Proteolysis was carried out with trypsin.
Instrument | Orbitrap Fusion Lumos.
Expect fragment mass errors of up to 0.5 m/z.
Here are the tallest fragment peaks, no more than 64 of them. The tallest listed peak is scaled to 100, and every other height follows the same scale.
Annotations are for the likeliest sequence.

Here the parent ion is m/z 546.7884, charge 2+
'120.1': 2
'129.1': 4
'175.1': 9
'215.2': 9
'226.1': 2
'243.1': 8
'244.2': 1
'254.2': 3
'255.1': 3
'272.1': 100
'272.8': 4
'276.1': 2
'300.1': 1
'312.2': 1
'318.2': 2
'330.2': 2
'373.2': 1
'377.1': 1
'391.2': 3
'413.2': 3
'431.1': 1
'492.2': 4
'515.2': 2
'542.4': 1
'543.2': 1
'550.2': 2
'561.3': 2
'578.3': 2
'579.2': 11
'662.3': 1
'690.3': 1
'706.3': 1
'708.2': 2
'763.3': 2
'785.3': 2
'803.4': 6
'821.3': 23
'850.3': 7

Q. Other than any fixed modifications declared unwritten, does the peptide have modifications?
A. None.

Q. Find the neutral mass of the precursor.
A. Subtract 1.00728 from the m/z and multiply the result by 2: 1091.562 Da.

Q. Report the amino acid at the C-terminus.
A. Arginine, i.e. R.

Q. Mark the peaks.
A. Imm-F at 120.1, y1 at 175.1, a2 at 215.2, b2 at 243.1, y2-H2O at 254.2, y2-NH3 at 255.1, y2 at 272.1, b3 at 330.2, b4-H2O at 413.2, b4 at 431.1, a5 at 550.2, b5 at 578.3, b7-H2O at 803.4, b7 at 821.3, y7 at 850.3

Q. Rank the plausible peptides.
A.
#1 LESTFKDPR (99%)

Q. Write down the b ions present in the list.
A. b2, b3, b4, b5 and b7.

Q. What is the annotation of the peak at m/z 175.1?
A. Peak at m/z 175.1, assigned y1: the last residue (R), charge 1+.

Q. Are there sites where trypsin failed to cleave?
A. No cut occurred after K6, so the count is 1.